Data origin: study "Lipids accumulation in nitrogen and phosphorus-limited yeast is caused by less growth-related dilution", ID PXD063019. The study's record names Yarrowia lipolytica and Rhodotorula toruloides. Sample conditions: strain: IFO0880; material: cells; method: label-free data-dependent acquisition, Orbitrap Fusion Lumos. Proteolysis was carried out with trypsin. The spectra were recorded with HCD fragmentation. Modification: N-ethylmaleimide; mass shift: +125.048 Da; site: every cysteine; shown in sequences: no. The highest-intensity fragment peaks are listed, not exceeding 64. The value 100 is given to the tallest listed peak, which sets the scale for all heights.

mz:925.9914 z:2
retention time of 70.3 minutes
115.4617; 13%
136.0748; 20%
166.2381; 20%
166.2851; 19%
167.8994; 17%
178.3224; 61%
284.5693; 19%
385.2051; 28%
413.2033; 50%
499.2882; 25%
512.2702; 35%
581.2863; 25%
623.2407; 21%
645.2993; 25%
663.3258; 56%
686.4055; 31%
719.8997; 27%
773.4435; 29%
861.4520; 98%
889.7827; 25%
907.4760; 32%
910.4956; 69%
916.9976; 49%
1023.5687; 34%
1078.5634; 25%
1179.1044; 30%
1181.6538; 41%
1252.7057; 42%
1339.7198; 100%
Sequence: [-17.0265]-QSTIVSAGTIHSPAVLMR (prob. 0.90)
Modifications: cyclisation to pyroglutamate on the N-terminus | Chemical formula: C80H135N23O25S | Monoisotopic mass: 1849.9720 Da | Error: -2.0 ppm | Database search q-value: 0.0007 | Precursor neutral mass: 1849.968 Da
Peak annotations: y13 1339.72; y8 910.50; b4 413.20; precursor-H2O++ 917.00; y12 1252.71; y11 1181.65; b5 512.27; y9 1023.57; y6 686.41; y7 773.44; y14++ 719.90; b6-H2O 581.29; b11 1078.56